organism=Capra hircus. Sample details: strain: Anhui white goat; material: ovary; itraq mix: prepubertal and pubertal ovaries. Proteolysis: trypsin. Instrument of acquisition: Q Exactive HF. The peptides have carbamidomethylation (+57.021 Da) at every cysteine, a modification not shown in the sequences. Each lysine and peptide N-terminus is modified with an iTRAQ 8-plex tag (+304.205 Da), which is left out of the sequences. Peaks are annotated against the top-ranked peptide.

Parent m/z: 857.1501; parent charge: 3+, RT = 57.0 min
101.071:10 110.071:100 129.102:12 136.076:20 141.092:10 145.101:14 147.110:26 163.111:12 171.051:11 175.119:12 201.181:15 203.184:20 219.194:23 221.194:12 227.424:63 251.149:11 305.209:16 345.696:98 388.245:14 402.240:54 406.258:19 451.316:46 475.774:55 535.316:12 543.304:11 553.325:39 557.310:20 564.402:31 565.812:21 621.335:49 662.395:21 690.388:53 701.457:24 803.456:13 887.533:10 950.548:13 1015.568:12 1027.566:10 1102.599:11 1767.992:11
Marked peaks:
- 451.316: y1
- 564.402: y2
- 701.457: y3
- 887.533: y5
- 1015.568: y7
- 1102.599: y8
- 406.258: b1
- 553.325: b2
- 690.388: b3
- 345.696: b3++
- 803.456: b4
- 402.240: b4++
- 950.548: b5
- 475.774: b5++
- 557.310: b6++
- 621.335: b7++
- 543.304: y8-NH3++
- 535.316: b2-H2O
- 662.395: a3
- 251.149: int. HI
- 101.071: immonium Q
- 110.071: immonium H
- 136.076: immonium Y
Top candidate: TFHIFYQLLSGAGEHLK - 0.99
Modifications: only the fixed ones
Elemental formula: C107[13C]14H185N29[15N]2O30
Monoisotopic mass: 2568.4314 Da
Precursor error: -1.1 ppm
Share of listed intensity explained: 71%
Precursor neutral mass: 2568.428 Da
Order not fixed by the main ion series: G11-A12, G13-E14